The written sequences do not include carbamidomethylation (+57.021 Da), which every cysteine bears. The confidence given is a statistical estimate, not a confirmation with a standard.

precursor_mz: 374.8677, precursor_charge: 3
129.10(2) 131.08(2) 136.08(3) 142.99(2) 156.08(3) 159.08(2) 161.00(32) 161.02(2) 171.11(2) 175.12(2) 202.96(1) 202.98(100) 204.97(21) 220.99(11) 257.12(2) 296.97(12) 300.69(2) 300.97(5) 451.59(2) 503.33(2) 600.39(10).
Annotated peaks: 175.12 (y1), 503.33 (y4), 600.39 (y5), 300.69 (y5++), 159.08 (b2), 131.08 (a2), 136.08 (imm. Y)
Leading candidate: TGSNYPSKLR (0.90)
Elemental formula: C48H79N15O16; Precursor mass error: -1.5 ppm; Intensity explained: 10%; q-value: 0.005; Measured neutral mass: 1121.581 Da; Residues the ladder does not order: T1-G2, S3-Y5, S7-L9

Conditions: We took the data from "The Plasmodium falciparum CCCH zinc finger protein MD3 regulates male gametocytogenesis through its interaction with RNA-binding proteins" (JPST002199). Recorded for this sample: organism: Plasmodium falciparum. enzyme=trypsin. The experiment used HCD for fragmentation.